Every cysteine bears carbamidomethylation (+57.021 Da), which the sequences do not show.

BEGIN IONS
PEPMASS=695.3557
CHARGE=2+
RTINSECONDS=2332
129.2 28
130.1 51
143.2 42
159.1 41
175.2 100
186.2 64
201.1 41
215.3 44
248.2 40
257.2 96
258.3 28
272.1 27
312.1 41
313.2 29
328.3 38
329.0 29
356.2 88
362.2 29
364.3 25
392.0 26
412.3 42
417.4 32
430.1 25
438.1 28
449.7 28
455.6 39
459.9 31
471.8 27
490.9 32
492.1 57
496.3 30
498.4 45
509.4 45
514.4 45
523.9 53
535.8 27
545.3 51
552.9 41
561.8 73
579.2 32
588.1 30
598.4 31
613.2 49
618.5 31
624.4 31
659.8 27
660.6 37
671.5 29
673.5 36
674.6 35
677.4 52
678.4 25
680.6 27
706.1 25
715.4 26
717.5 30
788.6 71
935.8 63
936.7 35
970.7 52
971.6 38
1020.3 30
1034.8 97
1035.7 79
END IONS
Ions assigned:
y2 +TK: 248.2
y6: 673.5
y7 +D: 788.6
y8 +M[Oxidation]: 935.8
y9 +V: 1034.8
y12 2+ +ANV: 659.8
b2 +AA: 143.2
b3 +N: 257.2
b4 +V: 356.2
b5 +V: 455.6
b7 +M[Oxidation]D: 717.5
y1-H2O: 129.2
y8 M+1: 936.7
y9 M+1: 1035.7
Possible peptides:
1. AANVVM[Oxidation]DPNTITK	99%
Elemental formula: C58H100N16O21S
Theoretical neutral mass: 1388.6970 Da
Precursor error: -0.1 ppm
Matched intensity: 29%
Backbone bonds with an ion: 8 of 12
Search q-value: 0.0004
Observed mass: 1388.697 Da
Order taken from the database: P8-I11, T12-K13

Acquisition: Proteins were proteolysed with trypsin. Fragmentation by HCD. MS2 resolution: low (0.5 m/z tolerance).